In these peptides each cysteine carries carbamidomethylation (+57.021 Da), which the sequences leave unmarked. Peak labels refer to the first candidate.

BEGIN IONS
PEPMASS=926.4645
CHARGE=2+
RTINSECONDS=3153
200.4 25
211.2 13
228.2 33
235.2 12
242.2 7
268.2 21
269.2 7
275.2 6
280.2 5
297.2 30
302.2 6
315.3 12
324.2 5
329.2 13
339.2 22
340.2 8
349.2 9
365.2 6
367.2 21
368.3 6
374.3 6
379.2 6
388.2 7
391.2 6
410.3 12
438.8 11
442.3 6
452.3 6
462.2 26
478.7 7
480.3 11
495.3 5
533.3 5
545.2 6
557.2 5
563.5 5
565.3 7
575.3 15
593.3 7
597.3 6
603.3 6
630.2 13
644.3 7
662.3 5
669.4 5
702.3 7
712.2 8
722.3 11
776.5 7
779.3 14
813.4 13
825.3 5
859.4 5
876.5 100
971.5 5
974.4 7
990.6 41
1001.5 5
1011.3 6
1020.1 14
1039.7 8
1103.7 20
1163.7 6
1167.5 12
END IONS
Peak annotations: y3 +MTK 379.2, y5 +AF 597.3, y6 +D 712.2, y7 +I 825.3, y9 +TL 1039.7, y10 +Q 1167.5, b5 557.2, b7 +QQ 813.4, y10-H2O++ 575.3, b4-H2O 410.3
Plausible peptides:
1. LADQEQQTLIDAFMTK: probable
PTMs: none
Chemical formula: C80H130N20O28S
Precursor mass error: +3.3 ppm
Share of listed intensity explained: 12%
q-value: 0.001
Order taken from the database: L1-E5, T8-L9, A12-F13, M14-K16

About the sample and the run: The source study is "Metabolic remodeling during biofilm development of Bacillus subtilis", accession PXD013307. Sample: Bacillus subtilis subsp. subtilis NCIB 3610 = ATCC 6051 = DSM 10. Experimental condition: strain: NCIB 3610; material: pellicle biofilm cells; time: 28 h. The digesting enzyme was trypsin. The spectra were recorded with HCD fragmentation. Fragment m/z values are accurate only to about 0.5.